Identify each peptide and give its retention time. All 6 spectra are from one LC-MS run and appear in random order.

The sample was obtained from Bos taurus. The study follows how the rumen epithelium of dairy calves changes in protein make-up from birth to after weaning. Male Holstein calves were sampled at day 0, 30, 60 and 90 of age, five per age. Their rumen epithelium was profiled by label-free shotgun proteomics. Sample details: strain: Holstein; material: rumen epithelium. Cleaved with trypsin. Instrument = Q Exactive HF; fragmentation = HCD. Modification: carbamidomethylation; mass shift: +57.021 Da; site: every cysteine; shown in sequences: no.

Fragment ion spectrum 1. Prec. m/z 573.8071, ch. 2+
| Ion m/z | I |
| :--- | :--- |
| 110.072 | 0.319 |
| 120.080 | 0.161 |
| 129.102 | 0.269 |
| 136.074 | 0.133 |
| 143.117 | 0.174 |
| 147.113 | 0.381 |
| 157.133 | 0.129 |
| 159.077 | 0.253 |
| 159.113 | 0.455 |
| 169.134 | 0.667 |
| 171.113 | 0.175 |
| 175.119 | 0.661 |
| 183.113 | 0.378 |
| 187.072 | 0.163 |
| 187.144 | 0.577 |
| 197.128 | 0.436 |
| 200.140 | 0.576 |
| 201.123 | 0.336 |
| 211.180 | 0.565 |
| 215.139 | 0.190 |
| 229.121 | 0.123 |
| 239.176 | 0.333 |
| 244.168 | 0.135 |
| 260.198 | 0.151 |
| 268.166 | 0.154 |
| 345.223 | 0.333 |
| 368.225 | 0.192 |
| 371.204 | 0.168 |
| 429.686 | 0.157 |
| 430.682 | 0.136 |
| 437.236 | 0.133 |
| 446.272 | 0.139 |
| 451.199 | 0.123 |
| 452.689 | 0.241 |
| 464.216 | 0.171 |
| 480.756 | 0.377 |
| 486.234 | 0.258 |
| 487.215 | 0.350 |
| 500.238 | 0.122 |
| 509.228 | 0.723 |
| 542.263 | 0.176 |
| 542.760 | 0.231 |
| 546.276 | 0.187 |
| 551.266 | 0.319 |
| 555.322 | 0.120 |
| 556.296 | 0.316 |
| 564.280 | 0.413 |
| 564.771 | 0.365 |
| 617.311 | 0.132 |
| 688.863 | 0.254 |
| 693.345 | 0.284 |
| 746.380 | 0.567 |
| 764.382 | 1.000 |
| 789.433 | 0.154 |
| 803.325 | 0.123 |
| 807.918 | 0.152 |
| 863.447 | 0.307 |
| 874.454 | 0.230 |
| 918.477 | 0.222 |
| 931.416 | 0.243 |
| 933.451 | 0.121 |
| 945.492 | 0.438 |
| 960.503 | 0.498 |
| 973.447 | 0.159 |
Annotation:
- imm(H), 110.072
- imm(F), 120.080
- a2, 159.113
- y1, 175.119
- internal-PVA, 268.166
- y8^2, 480.756
- y4, 546.276
- y5, 693.345
- y6-H2O, 746.380
- y6, 764.382
- y7, 863.447
- y8, 960.503
Top hit: SVPVAFSHFR
Match confidence: 99%
Elution time: 29.8 minutes

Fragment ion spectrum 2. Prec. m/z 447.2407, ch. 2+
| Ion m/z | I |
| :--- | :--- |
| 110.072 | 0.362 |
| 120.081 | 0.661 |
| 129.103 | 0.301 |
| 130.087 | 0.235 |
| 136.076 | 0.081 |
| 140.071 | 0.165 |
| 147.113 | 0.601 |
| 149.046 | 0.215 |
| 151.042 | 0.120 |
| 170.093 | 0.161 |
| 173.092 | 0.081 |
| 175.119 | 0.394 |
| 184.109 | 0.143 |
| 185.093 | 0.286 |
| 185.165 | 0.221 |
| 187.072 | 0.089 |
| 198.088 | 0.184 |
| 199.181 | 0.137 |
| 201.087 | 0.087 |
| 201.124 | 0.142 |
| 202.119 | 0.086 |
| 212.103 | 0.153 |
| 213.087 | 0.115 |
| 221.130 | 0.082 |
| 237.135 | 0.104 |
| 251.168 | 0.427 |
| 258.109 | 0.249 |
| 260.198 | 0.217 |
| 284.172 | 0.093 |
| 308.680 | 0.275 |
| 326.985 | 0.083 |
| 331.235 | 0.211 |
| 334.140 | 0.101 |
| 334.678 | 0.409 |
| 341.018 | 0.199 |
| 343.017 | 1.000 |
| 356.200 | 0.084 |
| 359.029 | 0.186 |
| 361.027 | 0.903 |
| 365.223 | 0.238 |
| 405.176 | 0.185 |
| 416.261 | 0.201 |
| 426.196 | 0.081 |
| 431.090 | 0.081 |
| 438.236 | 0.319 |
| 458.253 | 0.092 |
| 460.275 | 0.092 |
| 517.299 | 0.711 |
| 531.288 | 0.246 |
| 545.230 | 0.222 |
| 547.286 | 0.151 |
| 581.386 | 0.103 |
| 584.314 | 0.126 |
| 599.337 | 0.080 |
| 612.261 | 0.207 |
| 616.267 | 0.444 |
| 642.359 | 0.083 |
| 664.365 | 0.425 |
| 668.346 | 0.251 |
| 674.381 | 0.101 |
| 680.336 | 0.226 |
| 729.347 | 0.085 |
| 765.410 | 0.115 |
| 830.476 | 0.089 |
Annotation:
- imm(F), 120.081
- y1-H2O, 129.103
- y1-NH3, 130.087
- y1, 147.113
- a2, 202.119
- b2-H2O, 212.103
- b2-NH3, 213.087
- internal-GEA, 258.109
- y2, 260.198
- y3, 331.235
- internal-FGE, 334.140
- internal-FGEA, 405.176
- p-H2O^2, 438.236
- y4, 460.275
- y5, 517.299
- y6, 664.365
- y7, 765.410
Top hit: QTFGEAIK
Match confidence: 99%
Elution time: 18.3 minutes

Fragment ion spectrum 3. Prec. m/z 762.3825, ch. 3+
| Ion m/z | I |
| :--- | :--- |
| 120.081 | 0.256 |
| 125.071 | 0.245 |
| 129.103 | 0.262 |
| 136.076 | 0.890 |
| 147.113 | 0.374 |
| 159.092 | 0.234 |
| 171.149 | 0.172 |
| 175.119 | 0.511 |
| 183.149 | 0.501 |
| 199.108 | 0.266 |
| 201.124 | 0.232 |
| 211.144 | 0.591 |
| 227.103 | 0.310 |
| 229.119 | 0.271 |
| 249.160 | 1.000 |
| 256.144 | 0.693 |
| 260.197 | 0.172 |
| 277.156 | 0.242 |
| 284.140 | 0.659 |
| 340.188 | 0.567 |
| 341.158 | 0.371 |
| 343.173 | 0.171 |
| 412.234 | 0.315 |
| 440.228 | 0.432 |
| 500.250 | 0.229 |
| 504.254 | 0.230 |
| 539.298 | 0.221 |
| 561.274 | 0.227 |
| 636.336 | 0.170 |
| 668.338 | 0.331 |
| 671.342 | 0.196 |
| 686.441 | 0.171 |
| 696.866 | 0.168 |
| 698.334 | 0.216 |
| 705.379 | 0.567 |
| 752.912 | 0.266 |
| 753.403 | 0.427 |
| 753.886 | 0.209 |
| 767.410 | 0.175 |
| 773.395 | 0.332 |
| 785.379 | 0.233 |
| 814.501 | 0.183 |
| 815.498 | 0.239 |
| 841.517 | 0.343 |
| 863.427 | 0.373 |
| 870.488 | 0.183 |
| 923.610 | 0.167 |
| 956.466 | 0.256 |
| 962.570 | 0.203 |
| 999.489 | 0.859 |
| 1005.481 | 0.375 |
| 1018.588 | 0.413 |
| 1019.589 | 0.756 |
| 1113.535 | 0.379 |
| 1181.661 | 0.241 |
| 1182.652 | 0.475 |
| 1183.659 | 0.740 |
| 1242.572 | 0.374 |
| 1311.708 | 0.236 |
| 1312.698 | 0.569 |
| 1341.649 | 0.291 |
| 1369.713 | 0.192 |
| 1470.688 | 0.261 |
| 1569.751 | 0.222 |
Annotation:
- imm(F), 120.081
- y1-H2O, 129.103
- imm(Y), 136.076
- y1, 147.113
- imm(W), 159.092
- a2, 249.160
- y2, 260.197
- b2, 277.156
- internal-PWGV, 440.228
- y8^2, 500.250
- internal-PWGVV, 539.298
- y5, 636.336
- internal-PWGVVE, 668.338
- y6, 773.395
- y13^2, 785.379
- y15^2, 863.427
- y16^2, 956.466
- y8, 999.489
- y9, 1113.535
- y10, 1242.572
- y11, 1341.649
- y12, 1470.688
- y13, 1569.751
Top hit: LYPWGVVEVENPEHNDFLK
Match confidence: 99%
Elution time: 52.3 minutes

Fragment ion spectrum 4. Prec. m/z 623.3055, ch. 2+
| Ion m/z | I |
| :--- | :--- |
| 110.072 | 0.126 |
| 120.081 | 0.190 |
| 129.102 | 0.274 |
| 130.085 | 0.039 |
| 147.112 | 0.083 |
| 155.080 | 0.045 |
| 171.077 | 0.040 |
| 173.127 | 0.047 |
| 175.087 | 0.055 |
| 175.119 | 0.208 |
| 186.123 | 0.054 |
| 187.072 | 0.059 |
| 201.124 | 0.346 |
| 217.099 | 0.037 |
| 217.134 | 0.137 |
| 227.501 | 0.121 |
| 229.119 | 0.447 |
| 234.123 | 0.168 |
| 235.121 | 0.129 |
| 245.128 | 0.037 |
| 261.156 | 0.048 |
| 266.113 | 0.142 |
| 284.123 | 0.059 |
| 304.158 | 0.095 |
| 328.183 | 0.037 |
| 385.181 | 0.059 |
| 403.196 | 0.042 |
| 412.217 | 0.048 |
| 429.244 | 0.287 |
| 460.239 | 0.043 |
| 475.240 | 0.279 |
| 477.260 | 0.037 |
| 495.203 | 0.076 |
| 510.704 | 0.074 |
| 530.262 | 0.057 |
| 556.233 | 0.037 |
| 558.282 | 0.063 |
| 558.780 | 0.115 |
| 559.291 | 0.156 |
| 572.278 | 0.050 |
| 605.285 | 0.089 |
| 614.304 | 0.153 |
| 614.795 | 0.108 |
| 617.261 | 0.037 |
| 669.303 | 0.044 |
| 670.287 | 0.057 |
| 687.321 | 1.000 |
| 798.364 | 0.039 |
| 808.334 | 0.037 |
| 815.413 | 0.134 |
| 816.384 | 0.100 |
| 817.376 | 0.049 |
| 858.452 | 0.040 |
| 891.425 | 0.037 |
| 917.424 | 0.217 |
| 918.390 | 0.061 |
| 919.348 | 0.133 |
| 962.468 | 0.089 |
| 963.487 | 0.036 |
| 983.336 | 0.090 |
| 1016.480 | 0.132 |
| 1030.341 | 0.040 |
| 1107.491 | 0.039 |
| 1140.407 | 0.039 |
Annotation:
- imm(H), 110.072
- imm(F), 120.081
- internal-GP, 155.080
- y1, 175.119
- b2, 187.072
- internal-PF-CO, 217.134
- internal-PF, 245.128
- b3-H2O, 266.113
- b3, 284.123
- y3, 475.240
- y8^2, 530.262
- y9^2, 558.780
- b5, 559.291
- p-H2O^2, 614.304
- p-NH3^2, 614.795
- y5-H2O, 669.303
- y5-NH3, 670.287
- y5, 687.321
- y6, 815.413
- y7, 962.468
Top hit: EGPFKPDHYR
Match confidence: 99%
Elution time: 11.8 minutes

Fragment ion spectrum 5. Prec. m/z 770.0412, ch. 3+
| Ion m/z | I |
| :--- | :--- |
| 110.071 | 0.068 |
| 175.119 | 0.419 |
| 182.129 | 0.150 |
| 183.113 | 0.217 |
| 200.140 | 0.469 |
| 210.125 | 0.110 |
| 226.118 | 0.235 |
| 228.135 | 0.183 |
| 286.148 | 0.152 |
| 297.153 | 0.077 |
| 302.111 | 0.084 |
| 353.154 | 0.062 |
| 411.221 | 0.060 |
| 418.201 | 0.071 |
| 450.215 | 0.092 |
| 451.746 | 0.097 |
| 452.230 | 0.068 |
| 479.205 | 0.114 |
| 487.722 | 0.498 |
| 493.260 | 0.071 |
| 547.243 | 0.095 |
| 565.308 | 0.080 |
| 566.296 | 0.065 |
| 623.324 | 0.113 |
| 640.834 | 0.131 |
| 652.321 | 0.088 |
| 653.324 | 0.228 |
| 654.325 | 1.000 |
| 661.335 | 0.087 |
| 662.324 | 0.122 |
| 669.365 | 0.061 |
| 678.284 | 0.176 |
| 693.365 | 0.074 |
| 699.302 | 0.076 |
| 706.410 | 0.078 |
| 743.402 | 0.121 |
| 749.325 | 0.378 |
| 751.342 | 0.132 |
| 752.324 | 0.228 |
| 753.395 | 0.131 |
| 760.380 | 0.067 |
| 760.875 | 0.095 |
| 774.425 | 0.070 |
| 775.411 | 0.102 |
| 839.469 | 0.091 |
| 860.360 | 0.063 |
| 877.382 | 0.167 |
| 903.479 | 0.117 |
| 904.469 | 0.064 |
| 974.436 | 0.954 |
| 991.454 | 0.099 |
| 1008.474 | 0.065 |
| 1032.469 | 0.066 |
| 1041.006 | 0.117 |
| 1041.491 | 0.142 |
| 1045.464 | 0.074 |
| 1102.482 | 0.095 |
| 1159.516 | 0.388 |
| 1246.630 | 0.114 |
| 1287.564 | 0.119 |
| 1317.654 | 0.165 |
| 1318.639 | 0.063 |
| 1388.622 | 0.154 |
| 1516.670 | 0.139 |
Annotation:
- imm(H), 110.071
- y1, 175.119
- a2, 200.140
- b2-H2O, 210.125
- internal-PQ, 226.118
- b2, 228.135
- internal-APQ, 297.153
- internal-TGGH, 353.154
- b4-NH3, 411.221
- y3, 418.201
- b9-H2O^2, 451.746
- b9-NH3^2, 452.230
- y8-NH3^2, 479.205
- y8^2, 487.722
- y4, 547.243
- b11-H2O^2, 566.296
- b13-H2O^2, 623.324
- b7-H2O, 661.335
- b7-NH3, 662.324
- y5, 678.284
- y6, 749.325
- b8-H2O, 774.425
- b8-NH3, 775.411
- y7-NH3, 860.360
- y7, 877.382
- b9-NH3, 903.479
- y8, 974.436
- y19^2, 991.454
- y20-NH3^2, 1032.469
- y20^2, 1041.006
- y9, 1045.464
- y10, 1102.482
- y11, 1159.516
- b13-NH3, 1246.630
- y12, 1287.564
- b14-NH3, 1317.654
- y13, 1388.622
- y14, 1516.670
Top hit: QVVTGGHIQTQGGAPQAMEQDR
Match confidence: 99%
Elution time: 19.2 minutes

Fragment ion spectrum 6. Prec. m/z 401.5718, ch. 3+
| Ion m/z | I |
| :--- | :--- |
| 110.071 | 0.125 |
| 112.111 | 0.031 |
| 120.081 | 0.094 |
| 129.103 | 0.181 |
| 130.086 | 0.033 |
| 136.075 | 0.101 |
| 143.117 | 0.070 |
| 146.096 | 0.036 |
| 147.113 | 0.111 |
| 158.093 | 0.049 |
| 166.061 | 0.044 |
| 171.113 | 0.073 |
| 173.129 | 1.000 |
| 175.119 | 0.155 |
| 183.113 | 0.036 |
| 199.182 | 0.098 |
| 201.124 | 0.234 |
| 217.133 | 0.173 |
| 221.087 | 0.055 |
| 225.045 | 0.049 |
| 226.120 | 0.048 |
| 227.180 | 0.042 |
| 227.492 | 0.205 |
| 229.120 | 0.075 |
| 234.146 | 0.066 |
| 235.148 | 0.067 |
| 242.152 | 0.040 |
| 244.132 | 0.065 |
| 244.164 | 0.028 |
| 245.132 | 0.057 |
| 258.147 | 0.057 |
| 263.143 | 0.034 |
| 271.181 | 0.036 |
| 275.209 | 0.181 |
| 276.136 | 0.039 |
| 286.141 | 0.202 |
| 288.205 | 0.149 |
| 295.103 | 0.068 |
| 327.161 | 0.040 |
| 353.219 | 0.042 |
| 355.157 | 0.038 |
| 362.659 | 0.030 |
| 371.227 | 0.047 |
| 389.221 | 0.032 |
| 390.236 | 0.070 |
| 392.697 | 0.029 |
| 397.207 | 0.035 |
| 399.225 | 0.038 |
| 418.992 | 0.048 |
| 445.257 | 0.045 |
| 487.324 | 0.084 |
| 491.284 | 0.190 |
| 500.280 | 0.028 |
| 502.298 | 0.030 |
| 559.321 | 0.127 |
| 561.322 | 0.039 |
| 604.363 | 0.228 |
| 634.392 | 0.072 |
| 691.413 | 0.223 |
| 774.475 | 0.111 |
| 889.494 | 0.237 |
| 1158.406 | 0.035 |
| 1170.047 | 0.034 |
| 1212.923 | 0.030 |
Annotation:
- y1-H2O, 129.103
- y1-NH3, 130.086
- internal-GI-CO, 143.117
- y1, 147.113
- internal-GI, 171.113
- a2, 173.129
- b2-H2O, 183.113
- b2, 201.124
- internal-ID, 229.120
- internal-DK, 244.132
- y2, 275.209
- internal-IDG, 286.141
- y3, 390.236
- internal-LIDG, 399.225
- y8^2, 445.257
- y4, 491.284
- y5, 604.363
- y7, 774.475
- y8, 889.494
Top hit: SLIDGILTDKK
Match confidence: 99%
Elution time: 38.3 minutes